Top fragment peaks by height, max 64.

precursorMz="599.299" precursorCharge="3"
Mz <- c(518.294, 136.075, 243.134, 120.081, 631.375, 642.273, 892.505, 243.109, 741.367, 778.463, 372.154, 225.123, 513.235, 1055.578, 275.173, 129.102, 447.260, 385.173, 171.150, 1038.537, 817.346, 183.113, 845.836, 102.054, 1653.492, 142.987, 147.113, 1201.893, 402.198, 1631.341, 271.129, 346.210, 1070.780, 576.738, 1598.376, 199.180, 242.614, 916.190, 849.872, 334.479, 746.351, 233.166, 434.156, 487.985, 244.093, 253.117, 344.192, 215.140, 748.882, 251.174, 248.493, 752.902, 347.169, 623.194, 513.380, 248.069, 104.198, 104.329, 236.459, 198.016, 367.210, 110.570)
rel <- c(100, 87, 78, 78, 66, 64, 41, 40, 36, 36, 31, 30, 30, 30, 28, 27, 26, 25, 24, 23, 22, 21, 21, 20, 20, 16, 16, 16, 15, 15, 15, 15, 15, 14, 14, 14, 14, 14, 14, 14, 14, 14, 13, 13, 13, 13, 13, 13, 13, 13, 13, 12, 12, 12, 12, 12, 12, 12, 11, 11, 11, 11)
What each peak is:
m/z 147.113: y1 +K
m/z 275.173: y3 +GA
m/z 346.210: y4 +A
m/z 447.260: y5 +T
m/z 518.294: y6 +A
m/z 631.375: y7 +L
m/z 892.505: y9 +NF
m/z 271.129: b2 +[Acetyl]-DI
m/z 385.173: b3 +N
m/z 513.235: b4 +Q
m/z 642.273: b5 +E
m/z 129.102: y1-H2O
m/z 1038.537: y10-NH3
m/z 253.117: b2-H2O
m/z 243.134: a2
m/z 243.109: int NQ
m/z 372.154: int NQE
m/z 102.054: imm(E)
m/z 120.081: imm(F)
m/z 136.075: imm(Y)
Possible identities:
1. [Acetyl]-DINQEVYNFLATAGAK, probability 0.99
Mods: acetylation on the N-terminus; Elemental formula: C80H122N20O27; Calculated mass: 1794.8788 Da; Matched intensity: 55%; Protein: Aconitate hydratase, mitochondrial (ACO2, Q99798); Protein's organism: Homo sapiens; Observed mass: 1794.875 Da

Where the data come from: Sample from Homo sapiens. Proteins were proteolysed with trypsin. MS2 fragmentation method: HCD.